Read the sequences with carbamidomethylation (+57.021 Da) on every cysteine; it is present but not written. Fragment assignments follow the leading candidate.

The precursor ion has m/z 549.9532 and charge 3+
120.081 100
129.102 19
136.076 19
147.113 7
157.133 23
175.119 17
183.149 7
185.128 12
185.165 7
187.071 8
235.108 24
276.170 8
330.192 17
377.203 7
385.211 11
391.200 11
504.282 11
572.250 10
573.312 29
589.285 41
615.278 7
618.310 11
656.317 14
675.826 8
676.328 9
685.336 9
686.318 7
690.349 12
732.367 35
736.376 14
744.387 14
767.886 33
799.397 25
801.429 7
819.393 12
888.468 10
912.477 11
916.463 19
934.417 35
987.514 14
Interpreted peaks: 175.119: y1 +R, 573.312: y5, 736.376: y6 +Y, 618.310: y10²⁺, 675.826: y11²⁺ +D, 732.367: y12²⁺ +I, 767.886: y13²⁺ +A, 185.128: b2 +LA, 799.397: b7, 912.477: b8 +L, 276.170: b5-H2O²⁺, 391.200: b7-H2O²⁺, 157.133: a2, 136.076: immonium Y, 676.328: y11²⁺ 13C
Top candidate: LAIDRDDLYGNVQR
Estimated probability: 0.99
Not ruled out: -
Matched intensity: 38%
Bond coverage: 8 of 13
From protein: Probable zinc metalloprotease Zmp1 (zmp1, I6X8R2)
Protein positions: 409-422
Organism: Mycobacterium tuberculosis

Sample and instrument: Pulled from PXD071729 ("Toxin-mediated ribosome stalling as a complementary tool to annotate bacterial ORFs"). The sample was prepared from Mycobacterium tuberculosis H37Rv. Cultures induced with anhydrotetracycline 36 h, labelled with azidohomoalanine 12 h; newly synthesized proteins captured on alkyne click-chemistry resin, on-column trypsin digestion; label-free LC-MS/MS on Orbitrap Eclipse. The protease here was trypsin. Mass spectrometer used: Orbitrap Eclipse.